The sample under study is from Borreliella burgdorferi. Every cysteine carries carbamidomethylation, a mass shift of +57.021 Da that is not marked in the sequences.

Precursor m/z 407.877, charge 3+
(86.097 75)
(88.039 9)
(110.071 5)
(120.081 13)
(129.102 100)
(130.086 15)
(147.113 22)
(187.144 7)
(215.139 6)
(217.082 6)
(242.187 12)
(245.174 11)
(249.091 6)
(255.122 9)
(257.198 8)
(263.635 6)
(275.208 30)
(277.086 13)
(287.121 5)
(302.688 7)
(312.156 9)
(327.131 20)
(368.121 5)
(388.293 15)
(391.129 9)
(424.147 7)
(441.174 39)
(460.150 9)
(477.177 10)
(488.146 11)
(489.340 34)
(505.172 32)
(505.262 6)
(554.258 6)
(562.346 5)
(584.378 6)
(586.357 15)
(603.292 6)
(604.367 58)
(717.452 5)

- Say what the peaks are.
  147.113	y1 +K
275.208	y2 +K
388.293	y3 +L
489.340	y4 +T
245.174	y4^2
604.367	y5 +D
302.688	y5^2
717.452	y6 +I
277.086	b2 +M[+15.9949]E
391.129	b3 +N
505.172	b4 +N
129.102	y1-H2O
130.086	y1-NH3
257.198	y2-H2O
586.357	y5-H2O
327.131	b3-CH4SO
441.174	b4-CH4SO
488.146	b4-NH3
554.258	b5-CH4SO
249.091	a2
477.177	a4
187.144	int. TL-CO
215.139	int. TL
217.082	int. DT
242.187	int. LK
86.097	immonium L/I
88.039	immonium D

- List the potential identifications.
  * M[+15.9949]ENNIDTLKK [99%]

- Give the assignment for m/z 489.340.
  The signal at m/z 489.340 is annotated y4: the last 4 residues (TLKK), charge 1+.